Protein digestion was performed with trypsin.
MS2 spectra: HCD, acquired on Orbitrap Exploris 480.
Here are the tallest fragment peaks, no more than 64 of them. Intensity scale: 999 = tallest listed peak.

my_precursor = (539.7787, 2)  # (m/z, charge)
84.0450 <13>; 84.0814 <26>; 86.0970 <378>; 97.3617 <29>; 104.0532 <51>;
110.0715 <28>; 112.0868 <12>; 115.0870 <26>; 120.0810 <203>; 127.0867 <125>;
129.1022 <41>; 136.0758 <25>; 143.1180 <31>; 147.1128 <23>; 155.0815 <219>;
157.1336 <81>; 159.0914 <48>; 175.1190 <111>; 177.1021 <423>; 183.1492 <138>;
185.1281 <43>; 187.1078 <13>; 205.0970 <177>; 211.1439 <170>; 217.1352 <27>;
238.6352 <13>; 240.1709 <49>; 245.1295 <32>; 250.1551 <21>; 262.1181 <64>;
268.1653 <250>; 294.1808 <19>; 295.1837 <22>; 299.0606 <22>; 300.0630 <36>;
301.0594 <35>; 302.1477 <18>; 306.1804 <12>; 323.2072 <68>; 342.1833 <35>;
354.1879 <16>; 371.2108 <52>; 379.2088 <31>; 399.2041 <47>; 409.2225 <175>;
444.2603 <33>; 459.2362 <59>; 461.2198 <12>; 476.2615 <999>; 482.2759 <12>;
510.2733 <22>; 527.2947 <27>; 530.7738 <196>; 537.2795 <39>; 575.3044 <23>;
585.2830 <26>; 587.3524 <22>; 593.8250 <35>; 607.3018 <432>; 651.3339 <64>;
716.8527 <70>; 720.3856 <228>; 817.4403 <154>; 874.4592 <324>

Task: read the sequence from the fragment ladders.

Precursor m/z = 539.7787, charge = 2+, neutral mass = 1077.543 Da.

The y-ion series, read from the C-terminus, with a start of 19.018 (water plus a proton):
y1 175.1190: +156.1012 = R
y3 379.2088: +204.0898 = a gap that fits F + G (order open)
y4 476.2615: +97.0527 = P
y5 607.3018: +131.0403 = M
y6 720.3856: +113.0838 = L/I
y7 817.4403: +97.0547 = P
y8 874.4592: +57.0189 = G
From the last y ion up to MH+: 204.09 = a gap that fits F + G (order open)

Reading the b ions from the N-terminus, with a proton (1.007) as the start:
b2 205.0970: +204.0897 = a gap that fits F + G (order open)
b3 262.1181: +57.0211 = G

Result: [gap 204.0897]GPLMP[gap 204.0898]R, incomplete where a mass is shown. Each L may be isoleucine.

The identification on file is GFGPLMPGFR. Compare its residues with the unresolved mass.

- GF: calculated 204.090, observed 204.0897
- GF: calculated 204.090, observed 204.0898
Calculated mass 1077.543 Da; observed 1077.543 Da.

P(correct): 99%
Fragment matches:
immonium L/I	86.0970
immonium M	104.0532
immonium R-NH3	112.0868
immonium F	120.0810
internal GP-CO	127.0867
internal GP	155.0815
y1	175.1190
a2	177.1021
internal PL-CO	183.1492
b2	205.0970
internal PL	211.1439
internal LM-CO	217.1352
internal LM	245.1295
b3	262.1181
internal GPL	268.1653
internal FGP	302.1477
internal PLM	342.1833
y3	379.2088
internal GPLM	399.2041
y7²⁺	409.2225
y4-NH3	459.2362
y4	476.2615
precursor-H2O²⁺	530.7738
b6-H2O	585.2830
y5	607.3018
y6	720.3856
y7	817.4403
y8	874.4592